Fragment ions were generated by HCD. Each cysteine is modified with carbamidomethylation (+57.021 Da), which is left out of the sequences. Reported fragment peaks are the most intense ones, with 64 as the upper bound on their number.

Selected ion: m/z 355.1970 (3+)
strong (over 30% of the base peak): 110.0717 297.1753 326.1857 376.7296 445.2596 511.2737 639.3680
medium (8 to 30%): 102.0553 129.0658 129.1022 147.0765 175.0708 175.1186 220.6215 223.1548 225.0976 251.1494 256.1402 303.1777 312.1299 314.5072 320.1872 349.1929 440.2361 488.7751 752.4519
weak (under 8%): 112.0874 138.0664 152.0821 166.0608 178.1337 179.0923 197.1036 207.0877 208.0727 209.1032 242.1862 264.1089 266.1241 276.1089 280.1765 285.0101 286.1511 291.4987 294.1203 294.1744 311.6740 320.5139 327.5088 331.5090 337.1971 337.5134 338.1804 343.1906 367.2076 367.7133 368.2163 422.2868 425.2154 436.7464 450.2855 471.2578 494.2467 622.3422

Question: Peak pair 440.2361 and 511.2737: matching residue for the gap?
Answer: Subtraction gives 71.0376, which matches the residue mass of alanine (A) (71.0371).

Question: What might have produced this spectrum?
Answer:
  SSHLKAHQR [almost certain]

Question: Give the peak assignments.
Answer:
| m/z | ion |
|---|---|
| 297.18 | y7+++ |
| 110.07 | H immonium |
| 511.27 | y4 |
| 326.19 | y8+++ |
| 639.37 | y5 |
| 445.26 | y7++ |
| 376.73 | y6++ |
| 303.18 | y2 |
| 147.08 | a2 |
| 440.24 | y3 |
| 320.19 | y5++ |
| 752.45 | y6 |
| 220.62 | y3++ |
| 223.15 | internal HL-CO |
| 225.10 | internal SH |
| 251.15 | internal HL |
| 349.19 | parent-H2O+++ |
| 175.12 | y1 |
| 312.13 | b3 |
| 175.07 | b2 |
| 488.78 | y8++ |
| 256.14 | y4++ |
| 294.12 | b3-H2O |
| 338.18 | internal SHL |
| 286.15 | y2-NH3 |
| 450.29 | internal HLKA |
| 209.10 | internal AH |
| 311.67 | y5-NH3++ |
| 436.75 | y7-NH3++ |
| 207.09 | internal SH-H2O |
| 197.10 | internal SH-CO |
| 622.34 | y5-NH3 |
| 494.25 | y4-NH3 |
| 242.19 | internal LK |
| 337.20 | internal KAH |
| 368.22 | y6-NH3++ |
| 112.09 | R-NH3 immonium |
| 266.12 | internal HQ |
| 425.22 | b4 |